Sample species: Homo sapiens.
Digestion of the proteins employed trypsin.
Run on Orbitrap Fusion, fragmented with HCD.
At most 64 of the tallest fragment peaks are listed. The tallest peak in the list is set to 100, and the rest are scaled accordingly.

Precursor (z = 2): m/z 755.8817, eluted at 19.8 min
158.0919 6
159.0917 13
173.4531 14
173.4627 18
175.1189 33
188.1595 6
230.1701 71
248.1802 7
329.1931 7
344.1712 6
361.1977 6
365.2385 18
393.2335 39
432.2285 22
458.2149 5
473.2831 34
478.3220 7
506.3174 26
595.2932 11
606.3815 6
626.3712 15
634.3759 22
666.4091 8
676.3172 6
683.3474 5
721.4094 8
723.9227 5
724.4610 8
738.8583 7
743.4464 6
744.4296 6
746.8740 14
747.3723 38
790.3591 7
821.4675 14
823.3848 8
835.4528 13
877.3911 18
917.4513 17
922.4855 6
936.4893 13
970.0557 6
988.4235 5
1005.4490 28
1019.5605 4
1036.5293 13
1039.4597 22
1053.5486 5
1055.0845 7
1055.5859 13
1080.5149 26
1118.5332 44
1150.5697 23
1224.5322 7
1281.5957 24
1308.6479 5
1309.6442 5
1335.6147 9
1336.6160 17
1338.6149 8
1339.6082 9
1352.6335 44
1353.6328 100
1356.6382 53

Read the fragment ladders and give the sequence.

From precursor m/z 755.8817 and charge 2+, the neutral mass comes to 1509.749 Da.

Take water plus a proton (19.018) as the start and read the y series from the C-terminus:
y1 175.1189: +156.1011 = R
y2 361.1977: +186.0788 = W
y? 676.3172: +315.1195 = a gap, perhaps E + W
y? 790.3591: +114.0419 = N
y? 877.3911: +87.0320 = S
y? 1005.4490: +128.0579 = Q
y? 1118.5332: +113.0842 = L/I
The last y ion falls 392.22 short of MH+, which corresponds to Y with the terminal +229.16

b ladder, read from the N-terminal end, beginning with a proton (1.007):
b1 393.2335: +392.2262 = Y with the terminal +229.16
b2 506.3174: +113.0839 = L/I
b3 634.3759: +128.0585 = Q
b4 721.4094: +87.0335 = S
b5 835.4528: +114.0434 = N
b6 922.4855: +87.0327 = S
b7 1036.5293: +114.0438 = N
b8 1150.5697: +114.0404 = N
From the last b ion to the whole peptide (MH+ - H2O): 342.18 = a gap, perhaps R + W

Peptide matched to the spectrum: (tmt)-YLQSNSNNWR, computed mass 1509.753 Da. The steps do not tell L from I, so the letters chosen there are not shown by the ladders.

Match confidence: 0.99
Assigned peaks: 230.17 [tag ion] | 1118.53 [y9] | 393.23 [b1] | 747.37 [precursor-17^2] | 175.12 [y1] | 1005.45 [y8] | 506.32 [b2] | 1150.57 [b8] | 634.38 [b3] | 877.39 [y7] | 365.24 [a1] | 746.87 [precursor-18^2] | 159.09 [immonium W] | 1036.53 [b7] | 835.45 [b5] | 721.41 [b4] | 790.36 [y6] | 478.32 [a2] | 606.38 [a3] | 922.49 [b6] | 676.32 [y5] | 361.20 [y2] | 158.09 [y1-17] | 344.17 [y2-17] | 988.42 [y8-17] | 458.21 [y3-17]
Another precursor seems to contribute: (tmt)-SDYPMTDGQLR, 2+, precursor 756.37. Ions: 432.23 [b2] | 473.28 [y4] | 595.29 [b3] | 823.38 [b5] | 917.45 [y8] | 1039.46 [b7] | 1080.51 [y9] | 1224.53 [b9]